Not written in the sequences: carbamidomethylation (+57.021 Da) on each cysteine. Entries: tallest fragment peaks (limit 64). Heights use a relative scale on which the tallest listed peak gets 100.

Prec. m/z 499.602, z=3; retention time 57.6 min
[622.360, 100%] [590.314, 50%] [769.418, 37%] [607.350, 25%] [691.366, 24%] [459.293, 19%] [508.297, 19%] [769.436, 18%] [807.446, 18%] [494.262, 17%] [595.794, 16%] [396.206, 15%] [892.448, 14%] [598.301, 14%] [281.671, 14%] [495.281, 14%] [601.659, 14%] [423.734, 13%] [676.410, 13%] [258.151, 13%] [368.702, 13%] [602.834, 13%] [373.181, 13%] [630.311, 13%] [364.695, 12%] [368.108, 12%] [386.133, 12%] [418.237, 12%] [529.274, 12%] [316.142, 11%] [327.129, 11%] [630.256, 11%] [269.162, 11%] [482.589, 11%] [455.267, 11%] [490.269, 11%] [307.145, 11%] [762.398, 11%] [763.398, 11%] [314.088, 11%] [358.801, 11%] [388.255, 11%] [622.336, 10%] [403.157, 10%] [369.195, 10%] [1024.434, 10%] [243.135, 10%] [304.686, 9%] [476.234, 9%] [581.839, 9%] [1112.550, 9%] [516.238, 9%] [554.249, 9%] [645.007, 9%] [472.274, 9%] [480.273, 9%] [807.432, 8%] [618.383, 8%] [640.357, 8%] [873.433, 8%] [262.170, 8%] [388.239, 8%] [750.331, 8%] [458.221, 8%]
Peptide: ISAIEN[Deamidated]VFYAIQK
Match probability: 70%
Precursor neutral mass: 1495.784 Da
Assigned peaks:
y(3) 388.255
y(4) 459.293
y(5) 622.360
y(6) 769.418
y(9) 1112.550

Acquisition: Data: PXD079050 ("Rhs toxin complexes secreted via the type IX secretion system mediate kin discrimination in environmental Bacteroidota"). The sample was prepared from Chryseobacterium nematophagum. The sample: material: culture supernatant (secreted proteins); genotype: wild type; time: overnight culture; extract: TCA precipitation. Digestion of the proteins employed trypsin. Instrument = timsTOF HT.